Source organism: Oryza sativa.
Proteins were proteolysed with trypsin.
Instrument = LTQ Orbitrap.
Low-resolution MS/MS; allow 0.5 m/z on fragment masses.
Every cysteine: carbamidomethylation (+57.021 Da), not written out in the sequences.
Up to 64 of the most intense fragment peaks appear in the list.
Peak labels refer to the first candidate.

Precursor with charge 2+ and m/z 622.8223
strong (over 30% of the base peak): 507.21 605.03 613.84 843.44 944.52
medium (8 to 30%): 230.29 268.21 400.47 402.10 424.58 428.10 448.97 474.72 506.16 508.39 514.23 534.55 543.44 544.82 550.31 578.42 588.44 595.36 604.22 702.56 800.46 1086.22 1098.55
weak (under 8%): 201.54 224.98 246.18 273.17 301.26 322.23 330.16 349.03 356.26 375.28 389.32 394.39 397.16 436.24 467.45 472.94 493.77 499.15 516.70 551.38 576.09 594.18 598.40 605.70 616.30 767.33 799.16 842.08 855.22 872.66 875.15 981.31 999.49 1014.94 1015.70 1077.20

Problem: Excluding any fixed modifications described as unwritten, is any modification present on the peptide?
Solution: No, none to report.

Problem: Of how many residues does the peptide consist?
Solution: 12 residues in total.

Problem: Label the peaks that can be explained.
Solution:
246.18  y2 +VK
375.28  y3 +E
843.44  y7
944.52  y8 +T
472.94  y8²⁺
1015.70  y9 +A
230.29  b3 +SAA
301.26  b4 +A
402.10  b5 +T
499.15  b6 +P
999.49  b10
1098.55  b11 +V
981.31  b10-H2O
273.17  a4
613.84  parent-H2O²⁺

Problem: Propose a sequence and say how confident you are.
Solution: SAAATPEELEVK
Confidence in the match: 99%
Other contenders: n/a

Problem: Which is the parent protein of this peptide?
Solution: Uncharacterized protein (OSJNBa0065C16.4, Q94HR5), residues 357 to 368; number of other genes with the same peptide: 2.

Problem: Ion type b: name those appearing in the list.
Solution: b3, b4, b5, b6, b10 and b11.